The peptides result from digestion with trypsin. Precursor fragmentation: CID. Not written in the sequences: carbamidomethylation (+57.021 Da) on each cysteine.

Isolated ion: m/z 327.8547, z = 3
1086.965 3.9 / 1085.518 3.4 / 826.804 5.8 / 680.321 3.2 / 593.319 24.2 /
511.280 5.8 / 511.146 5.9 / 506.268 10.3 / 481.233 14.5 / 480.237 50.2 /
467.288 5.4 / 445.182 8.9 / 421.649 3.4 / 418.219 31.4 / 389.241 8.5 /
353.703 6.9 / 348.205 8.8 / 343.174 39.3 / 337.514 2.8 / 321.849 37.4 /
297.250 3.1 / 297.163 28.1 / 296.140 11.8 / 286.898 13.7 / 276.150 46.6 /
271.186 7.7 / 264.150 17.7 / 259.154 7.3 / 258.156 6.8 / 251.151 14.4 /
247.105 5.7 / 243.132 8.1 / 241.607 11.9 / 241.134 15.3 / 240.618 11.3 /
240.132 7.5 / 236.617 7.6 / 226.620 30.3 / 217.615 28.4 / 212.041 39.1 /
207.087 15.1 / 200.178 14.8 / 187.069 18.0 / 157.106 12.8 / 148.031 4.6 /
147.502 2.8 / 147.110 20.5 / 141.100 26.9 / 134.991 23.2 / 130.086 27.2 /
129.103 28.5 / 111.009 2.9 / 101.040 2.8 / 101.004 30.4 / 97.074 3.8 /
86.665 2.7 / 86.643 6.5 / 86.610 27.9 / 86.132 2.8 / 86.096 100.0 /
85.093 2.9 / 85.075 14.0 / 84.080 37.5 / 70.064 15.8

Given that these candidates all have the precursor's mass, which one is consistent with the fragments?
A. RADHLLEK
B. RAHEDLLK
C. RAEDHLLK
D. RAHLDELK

Which one? A, RADHLLEK.

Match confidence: confident
Fragment annotation: {"imm. K-NH3": 84.080, "imm. L/I": 86.096, "y1-H2O": 129.103, "y1-NH3": 130.086, "y1": 147.110, "b4 2+": 240.618, "int. HL": 251.151, "y2": 276.150, "b5 2+": 297.163, "precursor-H2O 3+": 321.849, "b3": 343.174, "b6 2+": 353.703, "y3": 389.241, "b7 2+": 418.219, "b4": 480.237, "b5": 593.319}